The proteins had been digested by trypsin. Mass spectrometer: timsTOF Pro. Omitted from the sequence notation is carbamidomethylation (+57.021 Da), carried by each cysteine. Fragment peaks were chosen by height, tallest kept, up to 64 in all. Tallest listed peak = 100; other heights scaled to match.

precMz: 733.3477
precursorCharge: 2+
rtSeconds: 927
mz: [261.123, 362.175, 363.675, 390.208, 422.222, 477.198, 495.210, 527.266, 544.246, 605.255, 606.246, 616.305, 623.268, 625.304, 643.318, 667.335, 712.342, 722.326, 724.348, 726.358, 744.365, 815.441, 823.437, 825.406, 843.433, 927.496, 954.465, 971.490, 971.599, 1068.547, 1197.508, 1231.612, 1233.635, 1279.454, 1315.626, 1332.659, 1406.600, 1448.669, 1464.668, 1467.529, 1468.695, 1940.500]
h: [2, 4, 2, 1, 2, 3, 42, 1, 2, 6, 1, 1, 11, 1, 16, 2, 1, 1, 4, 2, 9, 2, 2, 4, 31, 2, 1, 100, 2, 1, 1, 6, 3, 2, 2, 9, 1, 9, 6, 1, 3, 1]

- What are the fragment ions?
  495.210  y4
623.268  y5
544.246  b5
643.318  b6
744.365  b7
843.433  b8
422.222  b8²⁺
971.490  b9
1068.547  b10
1231.612  b11
616.305  b11²⁺
1332.659  b12
477.198  y4-H2O
605.255  y5-H2O
606.246  y5-NH3
625.304  b6-H2O
726.358  b7-H2O
954.465  b9-NH3
1315.626  b12-NH3
815.441  a8
724.348  precursor-H2O²⁺
261.123  int. PY

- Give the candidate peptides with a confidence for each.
  RADNSVTVQPYTD
Probability: 99%

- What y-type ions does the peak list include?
  y4 and y5.

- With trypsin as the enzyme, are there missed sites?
  The count is 1, after R1.

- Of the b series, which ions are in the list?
  b5, b6, b7, b8, b9, b10, b11 and b12.